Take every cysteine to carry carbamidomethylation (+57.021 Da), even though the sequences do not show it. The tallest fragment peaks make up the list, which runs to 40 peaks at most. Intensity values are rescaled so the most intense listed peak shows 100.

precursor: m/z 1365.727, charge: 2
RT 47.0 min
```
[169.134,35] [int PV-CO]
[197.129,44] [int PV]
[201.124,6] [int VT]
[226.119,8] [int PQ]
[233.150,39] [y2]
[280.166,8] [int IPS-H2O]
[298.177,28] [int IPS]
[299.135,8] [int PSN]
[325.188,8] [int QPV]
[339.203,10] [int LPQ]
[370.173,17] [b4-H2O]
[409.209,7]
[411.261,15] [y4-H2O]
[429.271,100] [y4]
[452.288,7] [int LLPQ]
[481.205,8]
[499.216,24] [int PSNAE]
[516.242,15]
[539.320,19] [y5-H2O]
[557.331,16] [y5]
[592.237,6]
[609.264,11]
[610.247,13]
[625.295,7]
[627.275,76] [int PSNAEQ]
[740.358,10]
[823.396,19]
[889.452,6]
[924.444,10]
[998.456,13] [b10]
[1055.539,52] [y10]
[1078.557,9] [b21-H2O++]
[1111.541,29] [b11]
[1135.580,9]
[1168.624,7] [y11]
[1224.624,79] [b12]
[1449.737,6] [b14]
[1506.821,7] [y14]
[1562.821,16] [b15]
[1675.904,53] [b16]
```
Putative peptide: TASQLTSDGHLLPQIIPSNAEQPVTL, probability 90%
Mods: none | Monoisotopic mass: 2729.4236 Da | Explained intensity: 86% | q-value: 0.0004 | Source protein: Membrane protein insertase YidC (yidC, Q5ZR81) | Protein positions: 37-62 | Organism: Legionella pneumophila | Neutral mass: 2729.439 Da

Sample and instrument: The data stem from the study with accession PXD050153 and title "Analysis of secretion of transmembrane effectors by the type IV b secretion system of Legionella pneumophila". This sample is of Legionella pneumophila origin. The peptides result from digestion with trypsin. Spectra were recorded on Q Exactive using HCD fragmentation.